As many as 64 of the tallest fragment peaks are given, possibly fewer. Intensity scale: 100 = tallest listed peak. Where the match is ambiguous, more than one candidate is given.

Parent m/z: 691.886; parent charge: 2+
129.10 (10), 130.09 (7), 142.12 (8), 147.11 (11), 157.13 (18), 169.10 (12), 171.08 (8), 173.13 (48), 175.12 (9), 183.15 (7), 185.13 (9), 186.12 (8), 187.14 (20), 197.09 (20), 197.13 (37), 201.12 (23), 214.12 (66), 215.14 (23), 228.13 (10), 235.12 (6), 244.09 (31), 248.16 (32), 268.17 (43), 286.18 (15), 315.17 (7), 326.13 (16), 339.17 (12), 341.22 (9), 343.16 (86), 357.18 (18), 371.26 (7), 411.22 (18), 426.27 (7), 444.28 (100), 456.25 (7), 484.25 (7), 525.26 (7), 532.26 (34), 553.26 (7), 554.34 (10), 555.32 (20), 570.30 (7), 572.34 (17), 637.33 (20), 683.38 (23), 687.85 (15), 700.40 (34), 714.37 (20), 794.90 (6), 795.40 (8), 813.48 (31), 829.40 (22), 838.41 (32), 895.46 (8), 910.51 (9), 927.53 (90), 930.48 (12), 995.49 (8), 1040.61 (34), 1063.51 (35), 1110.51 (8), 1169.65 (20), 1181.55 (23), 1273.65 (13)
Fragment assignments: y1-H2O 129.10, y1-NH3 130.09, y1 147.11, int VT-CO 173.13, a2 186.12, b2-NH3 197.09, int PV 197.13, int VT 201.12, b2 214.12, int IN 228.13, int NE 244.09, y2 248.16, a3 315.17, b3-NH3 326.13, int NEI-H2O 339.17, int INL 341.22, b3 343.16, int NEI 357.18, y4-H2O 426.27, y4 444.28, b4 456.25, int NLQQ 484.25, b5-NH3 553.26, y5-H2O 554.34, y5-NH3 555.32, y5 572.34, b6 683.38, y6 700.40, y7 813.48, y8-NH3 910.51, y8 927.53, y9 1040.61, y10 1169.65
Putative IDs:
1. VNEINLQQPVTK, probability 99%
PTMs: none; Chemical formula: C60H103N17O20; Monoisotopic mass: 1381.7565 Da; Explained intensity: 64%; Cleavages seen: 9 of 11; From protein: Cytochrome c oxidase subunit 2 (coxB, A0AAW9D6L8); Residues: 35-46; Species: Burkholderia thailandensis; Neutral mass: 1381.757 Da; Order not fixed by the main ion series: V1-N2, P9-V10

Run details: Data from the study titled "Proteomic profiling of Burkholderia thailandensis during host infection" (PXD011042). Organisms in this study: Homo sapiens and Burkholderia thailandensis. Peptides were generated by digestion with trypsin. Instrument | Q Exactive.